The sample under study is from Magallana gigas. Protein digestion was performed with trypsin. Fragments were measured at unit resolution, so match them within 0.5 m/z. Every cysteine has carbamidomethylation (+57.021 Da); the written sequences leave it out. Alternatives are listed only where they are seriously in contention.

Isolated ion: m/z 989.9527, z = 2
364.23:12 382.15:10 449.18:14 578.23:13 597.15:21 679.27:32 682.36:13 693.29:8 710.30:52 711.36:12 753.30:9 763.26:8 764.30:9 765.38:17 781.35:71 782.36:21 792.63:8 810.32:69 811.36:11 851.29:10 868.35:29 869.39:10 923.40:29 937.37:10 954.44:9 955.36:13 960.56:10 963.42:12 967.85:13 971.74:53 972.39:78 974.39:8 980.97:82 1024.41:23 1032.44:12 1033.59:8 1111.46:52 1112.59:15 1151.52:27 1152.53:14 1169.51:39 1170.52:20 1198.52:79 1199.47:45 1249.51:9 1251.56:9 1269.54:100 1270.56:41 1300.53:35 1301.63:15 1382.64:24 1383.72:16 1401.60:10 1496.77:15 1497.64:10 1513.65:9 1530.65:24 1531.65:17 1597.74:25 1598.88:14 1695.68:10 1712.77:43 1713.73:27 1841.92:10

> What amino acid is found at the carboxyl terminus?
K = lysine.

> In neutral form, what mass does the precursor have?
Mass (neutral) 1977.891 Da, computed as (m/z − 1.00728) × 2.

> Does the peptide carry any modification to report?
Negative.

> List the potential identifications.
{"HEDTNLASSTIMTESSQK": 0.99}

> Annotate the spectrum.
449.18 = y4, 578.23 = y5, 679.27 = y6, 810.32 = y7, 923.40 = y8, 1024.41 = y9, 1111.46 = y10, 1198.52 = y11, 1269.54 = y12, 1382.64 = y13, 1496.77 = y14, 1597.74 = y15, 1712.77 = y16, 1841.92 = y17, 382.15 = b3, 597.15 = b5, 710.30 = b6, 781.35 = b7, 868.35 = b8, 955.36 = b9, 1169.51 = b11, 1300.53 = b12, 1401.60 = b13, 1530.65 = b14, 1251.56 = y12-H2O, 364.23 = b3-H2O, 693.29 = b6-NH3, 763.26 = b7-H2O, 764.30 = b7-NH3, 851.29 = b8-NH3, 937.37 = b9-H2O, 1151.52 = b11-H2O, 1513.65 = b14-NH3, 682.36 = a6, 753.30 = a7, 980.97 = precursor-H2O^2+, 711.36 = b6 iso1, 782.36 = b7 iso1, 811.36 = y7 iso1, 869.39 = b8 iso1, 1112.59 = y10 iso1, 1152.53 = b11-H2O iso1, 1170.52 = b11 iso1, 1199.47 = y11 iso1, 1270.56 = y12 iso1, 1301.63 = b12 iso1, 1383.72 = y13 iso1, 1497.64 = y14 iso1, 1531.65 = b14 iso1, 1598.88 = y15 iso1, 1713.73 = y16 iso1

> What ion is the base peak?
m/z 1269.54 is identified as y12, representing the last 12 residues (ASSTIMTESSQK), charge 1+.

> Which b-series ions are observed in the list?
b3, b5, b6, b7, b8, b9, b11, b12, b13 and b14.

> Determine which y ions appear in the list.
y4, y5, y6, y7, y8, y9, y10, y11, y12, y13, y14, y15, y16 and y17.